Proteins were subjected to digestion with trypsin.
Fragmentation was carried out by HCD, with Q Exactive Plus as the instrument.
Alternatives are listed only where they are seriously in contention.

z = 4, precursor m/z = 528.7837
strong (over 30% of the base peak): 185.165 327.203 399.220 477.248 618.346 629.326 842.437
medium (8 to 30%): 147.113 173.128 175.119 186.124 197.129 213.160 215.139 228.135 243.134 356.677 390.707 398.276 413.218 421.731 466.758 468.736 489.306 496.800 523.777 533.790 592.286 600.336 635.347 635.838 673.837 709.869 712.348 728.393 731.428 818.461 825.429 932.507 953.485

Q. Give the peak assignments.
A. y1 at 147.113 | y4 at 489.306 | y5 at 618.346 | y6 at 731.428 | y7 at 818.461 | y9 at 932.507 | y9^2 at 466.758 | y10^2 at 523.777 | b6 at 712.348 | b6^2 at 356.677 | b7 at 825.429 | b7^2 at 413.218 | b8 at 953.485 | b8^2 at 477.248 | b9^2 at 533.790 | y5-H2O at 600.336 | y12-H2O^2 at 635.347 | y12-NH3^2 at 635.838 | b8-NH3^2 at 468.736 | int(EI-CO) at 215.139 | int(LN) at 228.135 | int(EI) at 243.134

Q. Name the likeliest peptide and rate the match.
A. KAHVM(+15.99)EIQLNGGSIEDKVK
Confidence: 0.99

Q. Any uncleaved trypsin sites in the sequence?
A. Yes; the enzyme missed 2, after K1 and K17.

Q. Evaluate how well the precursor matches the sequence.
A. Error in ppm: +0.6 (calculated m/z 528.7834).

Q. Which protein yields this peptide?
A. Large ribosomal subunit protein uL3 (RpL3, O16797), residues 177 to 195 (not unique: other genes encoding it, 2).